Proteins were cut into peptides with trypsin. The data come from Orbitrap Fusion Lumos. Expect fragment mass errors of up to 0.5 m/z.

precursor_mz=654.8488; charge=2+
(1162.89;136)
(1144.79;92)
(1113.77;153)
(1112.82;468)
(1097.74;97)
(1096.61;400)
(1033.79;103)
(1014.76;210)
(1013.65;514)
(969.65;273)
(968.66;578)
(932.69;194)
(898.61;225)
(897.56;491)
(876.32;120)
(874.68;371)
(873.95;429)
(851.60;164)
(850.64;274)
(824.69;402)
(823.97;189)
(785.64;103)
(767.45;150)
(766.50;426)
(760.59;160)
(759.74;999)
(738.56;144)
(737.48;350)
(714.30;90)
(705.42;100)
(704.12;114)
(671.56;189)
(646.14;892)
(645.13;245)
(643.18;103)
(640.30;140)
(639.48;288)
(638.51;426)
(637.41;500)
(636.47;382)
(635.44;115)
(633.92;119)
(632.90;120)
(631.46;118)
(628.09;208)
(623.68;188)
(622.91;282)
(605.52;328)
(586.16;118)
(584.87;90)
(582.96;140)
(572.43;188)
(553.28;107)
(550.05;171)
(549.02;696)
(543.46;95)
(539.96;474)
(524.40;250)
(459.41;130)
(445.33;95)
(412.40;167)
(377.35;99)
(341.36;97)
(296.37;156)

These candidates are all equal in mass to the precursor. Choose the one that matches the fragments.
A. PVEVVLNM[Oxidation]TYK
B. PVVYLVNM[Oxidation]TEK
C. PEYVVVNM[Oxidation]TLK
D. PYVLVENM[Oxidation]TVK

Answer: B

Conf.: 99%
Identified fragments: 377.35 [y3+], 524.40 [y4+], 737.48 [y6+], 850.64 [y7+], 1013.65 [y8+], 1112.82 [y9+], 296.37 [b3+], 459.41 [b4+], 572.43 [b5+], 671.56 [b6+], 785.64 [b7+], 932.69 [b8+], 1033.79 [b9+], 1144.79 [b10-H2O+], 646.14 [p-H2O++], 738.56 [y6+ iso1], 851.60 [y7+ iso1], 1014.76 [y8+ iso1], 1113.77 [y9+ iso1]